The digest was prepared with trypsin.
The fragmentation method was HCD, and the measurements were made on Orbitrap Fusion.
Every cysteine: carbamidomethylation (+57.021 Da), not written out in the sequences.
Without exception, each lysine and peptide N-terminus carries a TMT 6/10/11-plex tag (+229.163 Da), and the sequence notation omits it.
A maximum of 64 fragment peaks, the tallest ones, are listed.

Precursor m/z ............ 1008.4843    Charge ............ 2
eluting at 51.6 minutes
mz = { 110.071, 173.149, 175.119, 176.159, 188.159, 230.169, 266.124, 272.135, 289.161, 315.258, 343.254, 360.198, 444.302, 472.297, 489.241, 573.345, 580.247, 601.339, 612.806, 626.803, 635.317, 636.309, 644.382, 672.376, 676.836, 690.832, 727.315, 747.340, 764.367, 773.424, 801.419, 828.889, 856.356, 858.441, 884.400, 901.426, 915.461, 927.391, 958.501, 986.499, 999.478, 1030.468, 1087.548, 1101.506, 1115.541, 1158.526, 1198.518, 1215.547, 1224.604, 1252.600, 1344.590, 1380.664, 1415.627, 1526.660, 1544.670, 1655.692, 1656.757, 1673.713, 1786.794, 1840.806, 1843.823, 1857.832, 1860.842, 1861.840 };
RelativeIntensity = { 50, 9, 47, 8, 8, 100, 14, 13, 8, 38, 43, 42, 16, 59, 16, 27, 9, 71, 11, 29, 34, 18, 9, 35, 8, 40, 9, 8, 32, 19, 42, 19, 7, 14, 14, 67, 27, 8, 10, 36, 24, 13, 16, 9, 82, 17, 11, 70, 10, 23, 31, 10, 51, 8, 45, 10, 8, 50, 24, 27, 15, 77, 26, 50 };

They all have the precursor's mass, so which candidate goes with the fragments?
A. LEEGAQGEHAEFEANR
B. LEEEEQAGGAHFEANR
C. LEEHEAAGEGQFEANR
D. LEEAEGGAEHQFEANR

D, peptide LEEAEGGAEHQFEANR.

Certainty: 99%
Assignments: 110.071 is imm. H; 175.119 is y1; 230.169 is cleaved tag; 266.124 is internal HQ; 272.135 is y2-17; 289.161 is y2; 315.258 is a1; 343.254 is b1; 360.198 is y3; 444.302 is a2; 472.297 is b2; 489.241 is y4; 573.345 is a3; 601.339 is b3; 626.803 is b10(2+); 636.309 is y5; 644.382 is a4; 672.376 is b4; 690.832 is b11(2+); 747.340 is y6-17; 764.367 is y6; 773.424 is a5; 801.419 is b5; 828.889 is b13(2+); 858.441 is b6; 884.400 is y7-17; 901.426 is y7; 915.461 is b7; 958.501 is a8; 986.499 is b8; 999.478 is precursor-18(2+); 1030.468 is y8; 1087.548 is a9; 1101.506 is y9; 1115.541 is b9; 1158.526 is y10; 1198.518 is y11-17; 1215.547 is y11; 1224.604 is a10; 1252.600 is b10; 1344.590 is y12; 1380.664 is b11; 1415.627 is y13; 1526.660 is y14-18; 1544.670 is y14; 1655.692 is y15-18; 1656.757 is b13; 1673.713 is y15